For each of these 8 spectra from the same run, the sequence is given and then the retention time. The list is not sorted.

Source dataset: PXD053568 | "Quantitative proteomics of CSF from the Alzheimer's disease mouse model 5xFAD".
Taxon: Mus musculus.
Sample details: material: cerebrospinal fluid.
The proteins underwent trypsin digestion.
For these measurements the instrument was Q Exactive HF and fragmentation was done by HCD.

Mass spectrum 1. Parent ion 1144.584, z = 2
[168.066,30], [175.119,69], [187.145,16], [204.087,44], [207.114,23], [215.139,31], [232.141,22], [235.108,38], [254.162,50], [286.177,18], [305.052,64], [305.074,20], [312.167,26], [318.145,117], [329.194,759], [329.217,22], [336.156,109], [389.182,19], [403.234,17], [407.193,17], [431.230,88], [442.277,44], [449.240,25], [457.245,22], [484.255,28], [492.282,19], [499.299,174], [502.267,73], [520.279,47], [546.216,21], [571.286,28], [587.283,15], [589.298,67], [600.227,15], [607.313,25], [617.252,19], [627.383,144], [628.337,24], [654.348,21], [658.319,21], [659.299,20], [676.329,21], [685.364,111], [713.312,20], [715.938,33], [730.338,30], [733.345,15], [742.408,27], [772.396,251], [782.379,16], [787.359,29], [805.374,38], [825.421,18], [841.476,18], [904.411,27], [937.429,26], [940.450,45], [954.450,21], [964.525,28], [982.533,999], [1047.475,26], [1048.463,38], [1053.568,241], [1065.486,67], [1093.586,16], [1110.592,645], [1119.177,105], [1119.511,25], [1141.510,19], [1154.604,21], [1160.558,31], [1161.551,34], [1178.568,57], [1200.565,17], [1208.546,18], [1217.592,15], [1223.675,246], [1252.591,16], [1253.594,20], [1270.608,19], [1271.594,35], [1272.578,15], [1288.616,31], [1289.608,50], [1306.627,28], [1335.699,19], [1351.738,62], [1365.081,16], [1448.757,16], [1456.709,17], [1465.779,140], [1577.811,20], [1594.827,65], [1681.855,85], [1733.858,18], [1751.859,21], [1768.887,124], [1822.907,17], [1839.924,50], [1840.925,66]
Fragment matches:
- y1, 175.119
- internal-TL-CO, 187.145
- a2, 207.114
- internal-TL, 215.139
- y2, 232.141
- b2, 235.108
- internal-TLA, 286.177
- y3-NH3, 312.167
- b3-H2O, 318.145
- y3, 329.194
- b3, 336.156
- b4-H2O, 431.230
- y4, 442.277
- b4, 449.240
- a5, 492.282
- y5, 499.299
- b5-H2O, 502.267
- b5, 520.279
- b6-H2O, 589.298
- b6, 607.313
- y6, 628.337
- b7-H2O, 676.329
- y7, 685.364
- y8, 772.396
- b8-H2O, 805.374
- b9, 937.429
- y10-H2O, 964.525
- y10, 982.533
- b10-H2O, 1047.475
- b10-NH3, 1048.463
- y11, 1053.568
- b10, 1065.486
- y12, 1110.592
- b11-H2O, 1160.558
- b11-NH3, 1161.551
- b11, 1178.568
- b12-H2O, 1217.592
- y13, 1223.675
- b13-H2O, 1288.616
- b13-NH3, 1289.608
- b13, 1306.627
- y14, 1351.738
- y15-NH3, 1448.757
- y15, 1465.779
- y16, 1594.827
- y17, 1681.855
- y18-NH3, 1751.859
- y18, 1768.887
- y19-NH3, 1822.907
- y19, 1839.924
- y19 iso1, 1840.925
Candidate peptides:
1. SFTLASSENQLGAPISGEGLPGR - 0.99
RT: 88.8 min

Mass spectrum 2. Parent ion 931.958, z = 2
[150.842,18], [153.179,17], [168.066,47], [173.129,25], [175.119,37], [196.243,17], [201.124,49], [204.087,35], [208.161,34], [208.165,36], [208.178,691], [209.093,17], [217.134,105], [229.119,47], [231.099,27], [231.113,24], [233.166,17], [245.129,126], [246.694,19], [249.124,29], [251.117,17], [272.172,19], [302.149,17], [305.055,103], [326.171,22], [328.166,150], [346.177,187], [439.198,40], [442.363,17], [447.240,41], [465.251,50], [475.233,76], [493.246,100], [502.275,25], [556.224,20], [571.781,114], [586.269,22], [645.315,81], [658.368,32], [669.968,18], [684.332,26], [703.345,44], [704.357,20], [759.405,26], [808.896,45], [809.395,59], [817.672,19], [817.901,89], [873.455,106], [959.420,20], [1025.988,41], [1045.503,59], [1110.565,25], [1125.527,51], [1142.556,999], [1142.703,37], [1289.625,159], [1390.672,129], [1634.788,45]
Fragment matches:
- y1, 175.119
- a2, 201.124
- internal-PF-CO, 217.134
- b2, 229.119
- internal-FT-H2O, 231.113
- internal-PF, 245.129
- internal-FT, 249.124
- internal-FPG, 302.149
- b3, 326.171
- internal-PFT-H2O, 328.166
- internal-PFT, 346.177
- internal-PFTF, 493.246
- y4, 502.275
- y11²⁺, 571.781
- y12²⁺, 645.315
- y6, 658.368
- b6-H2O, 703.345
- y7, 759.405
- y15-H2O²⁺, 808.896
- y15-NH3²⁺, 809.395
- y15²⁺, 817.901
- y8, 873.455
- y10, 1045.503
- y11-NH3, 1125.527
- y11, 1142.556
- y12, 1289.625
- y13, 1390.672
- y15, 1634.788
Candidate peptides:
1. VEPFTFPGDNTGVNNVR - 0.99
RT: 80.5 min

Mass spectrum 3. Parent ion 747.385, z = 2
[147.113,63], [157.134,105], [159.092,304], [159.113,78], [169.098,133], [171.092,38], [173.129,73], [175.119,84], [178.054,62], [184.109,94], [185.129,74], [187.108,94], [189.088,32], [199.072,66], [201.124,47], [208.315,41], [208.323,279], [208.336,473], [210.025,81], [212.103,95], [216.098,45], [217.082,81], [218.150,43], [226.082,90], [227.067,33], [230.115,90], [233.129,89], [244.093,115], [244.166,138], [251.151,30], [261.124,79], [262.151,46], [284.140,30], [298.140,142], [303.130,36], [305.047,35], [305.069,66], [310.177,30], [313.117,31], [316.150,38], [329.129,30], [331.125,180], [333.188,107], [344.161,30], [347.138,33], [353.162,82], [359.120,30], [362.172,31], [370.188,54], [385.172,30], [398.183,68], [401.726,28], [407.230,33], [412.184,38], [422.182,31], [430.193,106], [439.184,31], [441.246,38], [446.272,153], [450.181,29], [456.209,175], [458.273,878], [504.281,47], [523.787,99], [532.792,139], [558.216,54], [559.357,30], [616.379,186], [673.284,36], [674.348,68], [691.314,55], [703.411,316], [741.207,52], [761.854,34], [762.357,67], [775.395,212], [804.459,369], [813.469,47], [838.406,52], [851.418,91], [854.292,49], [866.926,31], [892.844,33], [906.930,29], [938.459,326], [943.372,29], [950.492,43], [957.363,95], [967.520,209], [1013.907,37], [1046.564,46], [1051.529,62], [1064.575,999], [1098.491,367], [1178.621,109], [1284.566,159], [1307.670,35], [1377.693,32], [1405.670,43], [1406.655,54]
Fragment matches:
- a2, 159.113
- b2-H2O, 169.098
- y1, 175.119
- b2, 187.108
- y2, 262.151
- b3-H2O, 298.140
- internal-SEN-H2O, 313.117
- b3, 316.150
- internal-SEN, 331.125
- y3, 333.188
- internal-PYT-H2O, 344.161
- internal-PYT, 362.172
- b4-H2O, 412.184
- b4, 430.193
- y4, 446.272
- y10-H2O²⁺, 523.787
- y10²⁺, 532.792
- y5, 559.357
- y6, 616.379
- b6-NH3, 673.284
- y7, 703.411
- y8, 804.459
- y9-NH3, 950.492
- y9, 967.520
- y10-H2O, 1046.564
- y10, 1064.575
- y11, 1178.621
- y12, 1307.670
Candidate peptides:
1. VSENPYTSGIIASR - 0.99
RT: 59.0 min

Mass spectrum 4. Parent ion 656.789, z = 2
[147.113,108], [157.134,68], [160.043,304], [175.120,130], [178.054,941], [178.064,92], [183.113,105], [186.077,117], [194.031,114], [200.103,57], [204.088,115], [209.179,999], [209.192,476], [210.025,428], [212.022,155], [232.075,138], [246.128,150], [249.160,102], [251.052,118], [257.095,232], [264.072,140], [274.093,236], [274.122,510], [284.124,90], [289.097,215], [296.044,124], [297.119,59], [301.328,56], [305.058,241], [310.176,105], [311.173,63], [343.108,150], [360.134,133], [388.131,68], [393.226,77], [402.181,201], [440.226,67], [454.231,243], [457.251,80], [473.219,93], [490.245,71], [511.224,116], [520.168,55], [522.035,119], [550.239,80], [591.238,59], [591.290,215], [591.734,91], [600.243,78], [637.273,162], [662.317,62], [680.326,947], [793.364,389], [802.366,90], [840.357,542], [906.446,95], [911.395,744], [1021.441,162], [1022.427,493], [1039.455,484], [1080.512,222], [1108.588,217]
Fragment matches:
- y1, 147.113
- a2, 246.128
- b2, 274.122
- internal-PEG, 284.124
- y2, 310.176
- internal-C(cam)QA, 360.134
- b3, 402.181
- y4, 454.231
- b4, 473.219
- y9-H2O²⁺, 511.224
- internal-C(cam)QAC(cam), 520.168
- y10-H2O²⁺, 591.238
- y10-NH3²⁺, 591.734
- y10²⁺, 600.243
- y6-H2O, 662.317
- y6, 680.326
- y7, 840.357
- y8, 911.395
- y9-H2O, 1021.441
- y9-NH3, 1022.427
- y9, 1039.455
Candidate peptides:
1. LC(cam)QAC(cam)PEGSYK - 0.99
RT: 26.8 min

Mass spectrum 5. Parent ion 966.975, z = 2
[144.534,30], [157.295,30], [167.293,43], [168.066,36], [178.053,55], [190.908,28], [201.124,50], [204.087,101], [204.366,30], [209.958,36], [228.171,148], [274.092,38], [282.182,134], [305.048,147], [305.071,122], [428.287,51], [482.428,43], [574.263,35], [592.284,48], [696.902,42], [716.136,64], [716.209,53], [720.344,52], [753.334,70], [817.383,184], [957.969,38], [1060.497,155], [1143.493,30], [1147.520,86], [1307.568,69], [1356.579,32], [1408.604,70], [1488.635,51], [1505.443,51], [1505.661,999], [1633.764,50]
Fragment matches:
- b2, 201.124
- internal-VK, 228.171
- b3-H2O, 282.182
- b4, 428.287
- y10²⁺, 574.263
- y5, 592.284
- y6, 720.344
- y13²⁺, 753.334
- y14²⁺, 817.383
- prec-H2O²⁺, 957.969
- y9, 1060.497
- y10, 1147.520
- y11, 1307.568
- y12, 1408.604
- y13-NH3, 1488.635
- y13, 1505.661
- y14, 1633.764
Candidate peptides:
1. ISVKPTC(cam)SPGWQGWSSR - 0.99
RT: 63.9 min

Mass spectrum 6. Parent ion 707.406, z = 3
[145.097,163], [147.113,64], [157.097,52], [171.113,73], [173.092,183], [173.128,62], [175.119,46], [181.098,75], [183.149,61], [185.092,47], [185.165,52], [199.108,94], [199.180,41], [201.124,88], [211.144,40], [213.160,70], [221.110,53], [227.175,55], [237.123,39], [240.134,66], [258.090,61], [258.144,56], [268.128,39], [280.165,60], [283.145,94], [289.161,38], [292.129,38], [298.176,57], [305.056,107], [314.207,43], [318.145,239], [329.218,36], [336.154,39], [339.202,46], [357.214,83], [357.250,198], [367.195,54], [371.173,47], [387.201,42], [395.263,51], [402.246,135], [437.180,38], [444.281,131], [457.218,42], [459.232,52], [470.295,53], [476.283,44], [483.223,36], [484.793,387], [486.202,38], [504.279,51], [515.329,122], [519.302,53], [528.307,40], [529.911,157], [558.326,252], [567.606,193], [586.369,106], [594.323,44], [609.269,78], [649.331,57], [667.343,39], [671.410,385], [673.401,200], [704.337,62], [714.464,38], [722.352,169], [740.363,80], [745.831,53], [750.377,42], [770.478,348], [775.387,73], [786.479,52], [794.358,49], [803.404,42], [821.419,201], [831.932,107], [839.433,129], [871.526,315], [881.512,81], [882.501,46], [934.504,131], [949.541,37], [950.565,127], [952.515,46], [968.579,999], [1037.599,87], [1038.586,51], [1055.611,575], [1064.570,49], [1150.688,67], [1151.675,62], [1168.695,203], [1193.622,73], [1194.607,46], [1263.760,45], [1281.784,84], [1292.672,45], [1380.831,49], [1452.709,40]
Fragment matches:
- a2, 145.097
- y1, 147.113
- internal-SP-CO, 157.097
- internal-PT-CO, 171.113
- b2, 173.092
- internal-SI-CO, 173.128
- internal-PT-H2O, 181.098
- internal-PL-CO, 183.149
- internal-SP, 185.092
- internal-IV-CO, 185.165
- internal-PT, 199.108
- internal-LL-CO, 199.180
- internal-SI, 201.124
- internal-PL, 211.144
- internal-IV, 213.160
- internal-LL, 227.175
- internal-GSI-H2O, 240.134
- internal-GSI, 258.144
- internal-LSP-H2O, 280.165
- internal-FGS, 292.129
- internal-LSP, 298.176
- internal-LLS, 314.207
- b3-H2O, 318.145
- b3, 336.154
- internal-GSIV, 357.214
- y3, 357.250
- y4, 444.281
- y9-NH3²⁺, 476.283
- b4, 483.223
- y9²⁺, 484.793
- y10-H2O²⁺, 519.302
- y10²⁺, 528.307
- y5, 558.326
- b6-H2O, 609.269
- y6, 671.410
- b7-H2O, 722.352
- b7, 740.363
- y7, 770.478
- b8-H2O, 821.419
- b8, 839.433
- y8, 871.526
- b9-H2O, 934.504
- y9-H2O, 950.565
- b9, 952.515
- y9, 968.579
- y10-H2O, 1037.599
- y10-NH3, 1038.586
- y10, 1055.611
- y11-H2O, 1150.688
- y11-NH3, 1151.675
- y11, 1168.695
- y12-H2O, 1263.760
- y12, 1281.784
Candidate peptides:
1. ATYFGSIVLLSPTVINSPLK - 0.99
RT: 113.1 min

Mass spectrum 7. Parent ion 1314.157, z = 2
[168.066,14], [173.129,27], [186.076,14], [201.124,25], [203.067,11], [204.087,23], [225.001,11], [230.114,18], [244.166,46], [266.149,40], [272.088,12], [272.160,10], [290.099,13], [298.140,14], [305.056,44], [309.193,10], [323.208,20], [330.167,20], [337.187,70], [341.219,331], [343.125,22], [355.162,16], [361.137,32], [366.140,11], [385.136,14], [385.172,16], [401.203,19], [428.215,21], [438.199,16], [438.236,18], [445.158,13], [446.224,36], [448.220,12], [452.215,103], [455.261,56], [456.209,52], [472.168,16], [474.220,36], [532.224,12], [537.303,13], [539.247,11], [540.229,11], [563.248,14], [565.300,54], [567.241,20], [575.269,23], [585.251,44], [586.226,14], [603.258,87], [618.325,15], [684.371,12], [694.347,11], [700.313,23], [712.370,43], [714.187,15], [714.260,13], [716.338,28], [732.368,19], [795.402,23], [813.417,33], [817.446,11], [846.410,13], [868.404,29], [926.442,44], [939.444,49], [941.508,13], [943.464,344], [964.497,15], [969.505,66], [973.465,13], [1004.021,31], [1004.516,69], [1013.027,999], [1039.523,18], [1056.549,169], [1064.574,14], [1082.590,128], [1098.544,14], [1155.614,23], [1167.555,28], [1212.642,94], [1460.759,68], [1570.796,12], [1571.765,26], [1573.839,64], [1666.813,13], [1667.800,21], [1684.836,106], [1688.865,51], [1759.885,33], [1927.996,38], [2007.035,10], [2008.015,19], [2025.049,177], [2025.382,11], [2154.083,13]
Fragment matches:
- internal-SL-CO, 173.129
- internal-SL, 201.124
- internal-SD, 203.067
- y2, 244.166
- internal-PPA, 266.149
- internal-SDS-H2O, 272.088
- internal-SDS, 290.099
- y3-H2O, 323.208
- internal-SLE, 330.167
- internal-PPAA, 337.187
- y3, 341.219
- b4-H2O, 343.125
- internal-PAAD, 355.162
- b4, 361.137
- y4-NH3, 438.236
- a5, 446.224
- internal-PPAAD, 452.215
- y4, 455.261
- b5-H2O, 456.209
- b5, 474.220
- internal-PPAADL, 565.300
- a6, 575.269
- b6-H2O, 585.251
- b6, 603.258
- y5, 618.325
- b7, 700.313
- y6, 732.368
- y7, 846.410
- b9, 868.404
- y8-NH3, 926.442
- b10, 939.444
- y8, 943.464
- y18²⁺, 964.497
- y19-H2O²⁺, 1004.021
- y19-NH3²⁺, 1004.516
- y19²⁺, 1013.027
- y9-NH3, 1039.523
- y9, 1056.549
- y10, 1155.614
- b12, 1167.555
- y11, 1212.642
- y13, 1460.759
- b16, 1571.765
- y14, 1573.839
- b17, 1684.836
- y15, 1688.865
- y18, 1927.996
- y19-H2O, 2007.035
- y19-NH3, 2008.015
- y19, 2025.049
- y20, 2154.083
Candidate peptides:
1. ASDSLEPPAADLFTGVLPNNYNPPK - 0.99
RT: 106.6 min

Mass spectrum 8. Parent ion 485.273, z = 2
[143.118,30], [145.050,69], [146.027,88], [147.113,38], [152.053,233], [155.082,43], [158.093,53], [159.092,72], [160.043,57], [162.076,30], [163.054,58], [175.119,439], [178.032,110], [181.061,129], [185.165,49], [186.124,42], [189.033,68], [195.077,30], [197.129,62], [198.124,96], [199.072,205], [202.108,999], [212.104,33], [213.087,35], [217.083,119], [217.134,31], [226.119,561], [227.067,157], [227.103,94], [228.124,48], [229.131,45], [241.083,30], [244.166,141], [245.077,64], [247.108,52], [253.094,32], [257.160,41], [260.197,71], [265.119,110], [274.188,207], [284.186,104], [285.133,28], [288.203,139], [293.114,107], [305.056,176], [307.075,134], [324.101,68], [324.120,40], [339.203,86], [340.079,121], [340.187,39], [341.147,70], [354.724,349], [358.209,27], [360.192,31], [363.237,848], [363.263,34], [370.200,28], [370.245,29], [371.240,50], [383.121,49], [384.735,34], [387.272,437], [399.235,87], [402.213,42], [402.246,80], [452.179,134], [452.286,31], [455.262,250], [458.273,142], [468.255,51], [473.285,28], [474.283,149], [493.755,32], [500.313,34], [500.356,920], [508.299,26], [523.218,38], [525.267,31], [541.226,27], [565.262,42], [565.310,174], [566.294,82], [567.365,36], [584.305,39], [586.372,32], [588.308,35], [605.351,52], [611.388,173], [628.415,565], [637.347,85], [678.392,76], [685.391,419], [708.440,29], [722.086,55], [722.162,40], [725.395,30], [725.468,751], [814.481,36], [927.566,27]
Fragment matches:
- y1-NH3, 158.093
- y1, 175.119
- internal-PQ-CO, 198.124
- internal-DP, 213.087
- a2, 217.083
- internal-PQ, 226.119
- b2-H2O, 227.067
- b2, 245.077
- y2-NH3, 257.160
- y2, 274.188
- b3-H2O, 324.120
- internal-PQL, 339.203
- internal-DPQ, 341.147
- y6-NH3²⁺, 354.724
- y6²⁺, 363.237
- y3-NH3, 370.245
- y3, 387.272
- b4-H2O, 452.179
- internal-PQLL, 452.286
- y4, 500.356
- b5-H2O, 565.262
- y5-NH3, 611.388
- y5, 628.415
- y6-NH3, 708.440
- y6, 725.468
Candidate peptides:
1. EDPQLLVR - 0.99
RT: 51.1 min